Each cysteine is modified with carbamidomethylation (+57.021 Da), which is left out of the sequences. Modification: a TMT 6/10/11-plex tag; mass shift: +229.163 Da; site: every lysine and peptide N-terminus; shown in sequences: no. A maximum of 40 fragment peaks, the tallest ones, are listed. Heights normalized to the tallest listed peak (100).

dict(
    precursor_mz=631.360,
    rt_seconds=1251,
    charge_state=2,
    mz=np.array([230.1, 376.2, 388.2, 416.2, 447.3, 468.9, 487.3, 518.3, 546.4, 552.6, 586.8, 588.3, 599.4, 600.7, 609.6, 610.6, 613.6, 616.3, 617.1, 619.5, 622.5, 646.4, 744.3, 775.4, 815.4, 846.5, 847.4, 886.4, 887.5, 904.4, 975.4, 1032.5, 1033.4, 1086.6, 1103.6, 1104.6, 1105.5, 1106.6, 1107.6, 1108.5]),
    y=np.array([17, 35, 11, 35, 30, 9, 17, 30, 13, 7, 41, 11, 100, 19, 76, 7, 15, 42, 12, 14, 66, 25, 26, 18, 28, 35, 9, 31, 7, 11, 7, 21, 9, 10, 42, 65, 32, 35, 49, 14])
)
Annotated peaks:
ion	m/z
y1 +K	376.2
y2 +A	447.3
y3 +A	518.3
y4 +Q	646.4
y5 +E	775.4
y6 +A	846.5
y7 +E	975.4
b2 +GE	416.2
b3 +A	487.3
b4 +E	616.3
b5 +Q	744.3
b6 +A	815.4
b7 +A	886.4
a2	388.2
a4	588.3
p-18^2+	622.5
b4 iso1	617.1
y6 iso1	847.4
b7 iso1	887.5
Peptide matches: {"GEAEQAAK": "secure, 99%"}
Elemental formula: C48[13C]8H94N12[15N]2O18 | Theoretical neutral mass: 1260.7080 Da | Intensity explained: 44% | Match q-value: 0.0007 | Source protein: Interleukin-1 receptor accessory protein (Il1rap, Q61730) | Location: 339-346 | Species: Mus musculus | Precursor neutral mass: 1260.705 Da

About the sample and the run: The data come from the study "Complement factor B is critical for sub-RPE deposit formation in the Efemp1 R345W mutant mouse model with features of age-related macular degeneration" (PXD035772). organism=Mus musculus. The proteins underwent trypsin digestion. Tandem mass spectra were obtained on Orbitrap Fusion Lumos by means of CID fragmentation. Expect fragment mass errors of up to 0.5 m/z.